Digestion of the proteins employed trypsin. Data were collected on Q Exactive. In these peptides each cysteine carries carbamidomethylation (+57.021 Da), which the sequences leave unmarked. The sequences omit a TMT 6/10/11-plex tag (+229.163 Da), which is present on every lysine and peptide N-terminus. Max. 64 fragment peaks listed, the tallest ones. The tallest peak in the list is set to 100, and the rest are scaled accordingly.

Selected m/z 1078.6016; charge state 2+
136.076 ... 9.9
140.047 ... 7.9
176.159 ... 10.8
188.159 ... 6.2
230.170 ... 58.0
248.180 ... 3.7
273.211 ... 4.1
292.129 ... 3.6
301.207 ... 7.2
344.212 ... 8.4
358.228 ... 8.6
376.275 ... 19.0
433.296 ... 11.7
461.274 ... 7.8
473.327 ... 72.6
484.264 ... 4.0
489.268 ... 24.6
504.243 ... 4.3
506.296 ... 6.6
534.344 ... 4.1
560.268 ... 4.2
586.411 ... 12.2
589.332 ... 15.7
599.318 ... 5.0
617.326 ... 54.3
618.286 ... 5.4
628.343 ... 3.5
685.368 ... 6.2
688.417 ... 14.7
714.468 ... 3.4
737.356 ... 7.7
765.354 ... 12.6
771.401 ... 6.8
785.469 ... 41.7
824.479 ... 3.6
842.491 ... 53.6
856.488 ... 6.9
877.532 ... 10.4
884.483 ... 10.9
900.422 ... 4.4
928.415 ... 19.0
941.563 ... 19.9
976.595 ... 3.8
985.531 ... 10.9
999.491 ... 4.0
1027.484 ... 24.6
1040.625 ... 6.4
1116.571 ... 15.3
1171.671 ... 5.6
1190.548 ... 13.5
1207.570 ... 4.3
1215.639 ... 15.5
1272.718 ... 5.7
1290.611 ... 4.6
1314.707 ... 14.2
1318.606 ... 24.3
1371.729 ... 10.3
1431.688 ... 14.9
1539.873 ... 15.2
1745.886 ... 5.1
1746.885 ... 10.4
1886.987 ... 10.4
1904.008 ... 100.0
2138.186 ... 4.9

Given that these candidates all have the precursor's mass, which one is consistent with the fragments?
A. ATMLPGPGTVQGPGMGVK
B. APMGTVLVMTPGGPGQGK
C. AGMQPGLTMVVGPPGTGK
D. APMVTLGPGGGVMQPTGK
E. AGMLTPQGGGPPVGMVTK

C, peptide AGMQPGLTMVVGPPGTGK.

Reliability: 99%
Labelled peaks: 230.170 intact tag; 617.326 b4; 842.491 y7; 785.469 y6; 489.268 b3; 941.563 y8; 376.275 y1; 589.332 a4; 1215.639 b10; 1116.571 b9; 1539.873 y14; 688.417 y5; 1314.707 b11; 433.296 y2; 884.483 b7; 985.531 b8; 1371.729 b12; 358.228 b2; 461.274 a3; 301.207 b1; 856.488 a7; 771.401 b6; 1040.625 y9; 1272.718 y11; 1171.671 y10; 599.318 b4-H2O; 273.211 a1; 534.344 y3; 824.479 y7-H2O; 628.343 y11-NH3^2+